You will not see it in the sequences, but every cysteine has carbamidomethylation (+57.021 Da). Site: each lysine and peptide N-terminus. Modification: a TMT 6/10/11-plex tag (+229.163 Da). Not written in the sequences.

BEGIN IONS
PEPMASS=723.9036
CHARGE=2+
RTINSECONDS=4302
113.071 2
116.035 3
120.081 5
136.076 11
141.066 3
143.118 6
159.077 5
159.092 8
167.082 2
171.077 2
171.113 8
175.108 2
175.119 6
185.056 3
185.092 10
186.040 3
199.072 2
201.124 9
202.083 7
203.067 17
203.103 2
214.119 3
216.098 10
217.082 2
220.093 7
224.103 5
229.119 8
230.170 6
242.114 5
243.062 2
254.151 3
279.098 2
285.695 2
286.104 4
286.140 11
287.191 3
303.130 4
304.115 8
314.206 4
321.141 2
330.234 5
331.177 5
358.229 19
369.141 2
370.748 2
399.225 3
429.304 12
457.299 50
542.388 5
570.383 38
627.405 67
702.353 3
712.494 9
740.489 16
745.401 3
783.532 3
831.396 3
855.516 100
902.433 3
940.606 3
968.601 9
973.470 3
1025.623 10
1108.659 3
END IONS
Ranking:
#1 GAVIGIDLGTTNS, 99%
Mods: only the fixed ones
Elemental formula: C59[13C]4H108N15[15N]O22
Theoretical neutral mass: 1445.7929 Da
Precursor mass error: -0.1 ppm
Bonds covered: 11 of 12
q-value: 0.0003
Organism: Drosophila melanogaster
Peptide ends: one end was not made by the enzyme
Annotated peaks: 855.52 -> b(7) | 627.41 -> b(5) | 457.30 -> b(3) | 570.38 -> b(4) | 358.23 -> b(2) | 203.07 -> y(2)-17 | 740.49 -> b(6) | 429.30 -> a(3) | 286.14 -> internal GID | 216.10 -> internal TN | 185.09 -> internal TT-18 | 1025.62 -> b(9) | 968.60 -> b(8) | 712.49 -> a(6) | 201.12 -> internal ID-28 | 304.12 -> y(3)-17 | 229.12 -> internal ID | 171.11 -> internal AV | 202.08 -> y(2)-18 | 220.09 -> y(2) | 230.17 -> cleaved tag | 143.12 -> internal AV-28 | 542.39 -> a(4) | 330.23 -> a(2) | 159.08 -> internal GT | 303.13 -> y(3)-18 | 287.19 -> b(1) | 399.23 -> internal IGID | 940.61 -> a(8) | 1108.66 -> b(10)-18 | 141.07 -> internal GT-18 | 175.11 -> internal TT-28 | 203.10 -> internal TT | 321.14 -> y(3)

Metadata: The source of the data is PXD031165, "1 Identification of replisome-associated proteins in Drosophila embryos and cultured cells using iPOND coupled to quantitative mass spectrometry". Organism: Drosophila melanogaster. The sample: extract: iPOND streptavidin pull-down of EdU-labelled nascent chromatin; multiplexed conditions: EdU pulse and thymidine chase replicates. Digestion: trypsin. Which fragmentation method? HCD.